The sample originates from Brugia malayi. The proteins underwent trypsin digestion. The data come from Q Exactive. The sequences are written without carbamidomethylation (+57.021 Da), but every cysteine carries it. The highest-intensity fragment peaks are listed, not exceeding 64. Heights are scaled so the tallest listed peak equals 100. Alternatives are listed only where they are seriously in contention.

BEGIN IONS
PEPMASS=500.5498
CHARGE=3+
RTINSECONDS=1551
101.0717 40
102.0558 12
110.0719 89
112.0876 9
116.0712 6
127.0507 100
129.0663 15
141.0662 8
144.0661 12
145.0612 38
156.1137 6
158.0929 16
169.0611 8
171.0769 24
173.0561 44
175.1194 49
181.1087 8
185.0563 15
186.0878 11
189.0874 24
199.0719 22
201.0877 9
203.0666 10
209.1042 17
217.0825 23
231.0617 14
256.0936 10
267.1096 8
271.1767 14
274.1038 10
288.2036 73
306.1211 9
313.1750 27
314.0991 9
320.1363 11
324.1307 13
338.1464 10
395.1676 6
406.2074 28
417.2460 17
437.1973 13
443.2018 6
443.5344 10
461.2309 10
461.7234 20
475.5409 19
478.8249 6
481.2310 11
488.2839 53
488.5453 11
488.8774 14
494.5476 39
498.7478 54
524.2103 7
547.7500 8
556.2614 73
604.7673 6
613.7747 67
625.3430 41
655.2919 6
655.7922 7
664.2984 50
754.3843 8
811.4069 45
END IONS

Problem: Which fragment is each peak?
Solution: imm. H (110.07), y10^2 (556.26), y2 (288.20), y11^2 (613.77), y9^2 (498.75), y4 (488.28), y12^2 (664.30), y1 (175.12), y7 (811.41), b2 (173.06), y5 (625.34), imm. Q (101.07), prec-H2O^3 (494.55), a2 (145.06), y7^2 (406.21), y5^2 (313.18), int DT-CO (189.09), int DT (217.08), int DT-H2O (199.07), y8-NH3^2 (461.72), int HA (209.10), y3 (417.25), y1-NH3 (158.09), y2-NH3 (271.18), int DN(deam) (231.06), int GEH (324.13), imm. E (102.06), int EHA-H2O (320.14), int GQ (186.09), int EHA (338.15), int DN(deam)-CO (203.07), y12^3 13C (443.53), y8-H2O^2 (461.23), b3-H2O (256.09), b3 (274.10), int AE (201.09), imm. R-NH3 (112.09), int GEH-H2O (306.12), int HA-CO (181.11), y6 (754.38), int EH (267.11), y10-NH3^2 (547.75), y12-H2O^2 13C (655.79), int GEHA (395.17), y12-H2O^2 (655.29), y12^3 (443.20), y11-H2O^2 (604.77)

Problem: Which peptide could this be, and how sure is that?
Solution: {"GDTDN(deam)GQGEHAELR": "high"}